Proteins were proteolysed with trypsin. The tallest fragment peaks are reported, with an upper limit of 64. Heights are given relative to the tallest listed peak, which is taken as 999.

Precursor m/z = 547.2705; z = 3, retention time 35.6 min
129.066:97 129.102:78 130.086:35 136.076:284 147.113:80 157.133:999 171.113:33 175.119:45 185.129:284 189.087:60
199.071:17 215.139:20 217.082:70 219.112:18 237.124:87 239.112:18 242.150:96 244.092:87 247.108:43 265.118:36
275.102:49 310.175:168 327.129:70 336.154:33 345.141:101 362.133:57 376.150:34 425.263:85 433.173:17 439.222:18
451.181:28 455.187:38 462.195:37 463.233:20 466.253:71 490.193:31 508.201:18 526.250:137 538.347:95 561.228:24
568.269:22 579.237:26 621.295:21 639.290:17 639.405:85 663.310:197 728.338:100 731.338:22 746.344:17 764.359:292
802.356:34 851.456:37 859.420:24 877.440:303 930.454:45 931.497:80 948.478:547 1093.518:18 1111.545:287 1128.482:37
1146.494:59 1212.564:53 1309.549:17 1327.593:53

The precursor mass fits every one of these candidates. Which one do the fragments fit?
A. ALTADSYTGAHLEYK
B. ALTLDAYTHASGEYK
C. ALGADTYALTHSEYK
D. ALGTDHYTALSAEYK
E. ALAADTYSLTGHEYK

C fits best. Count the b and y ions that match: 5 for A, 5 for B, 12 for C, 6 for D and 5 for E.

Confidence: 0.99
Matched peaks: 147.11 (y1), 310.18 (y2), 439.22 (y3), 526.25 (y4), 663.31 (y5), 764.36 (y6), 877.44 (y7), 948.48 (y8), 1111.55 (y9), 728.34 (y13++), 185.13 (b2), 242.15 (b3), 129.10 (y1-H2O), 130.09 (y1-NH3), 746.34 (y6-H2O), 157.13 (a2), 129.07 (int GA), 171.11 (int LG), 189.09 (int DT-CO), 199.07 (int DT-H2O), 215.14 (int LT), 217.08 (int DT), 237.12 (int TY-CO), 239.11 (int TH), 244.09 (int GAD), 247.11 (int TY-H2O), 265.12 (int TY), 336.15 (int TYA), 345.14 (int GADT), 451.18 (int ADTY), 455.19 (int THSE), 136.08 (immonium Y)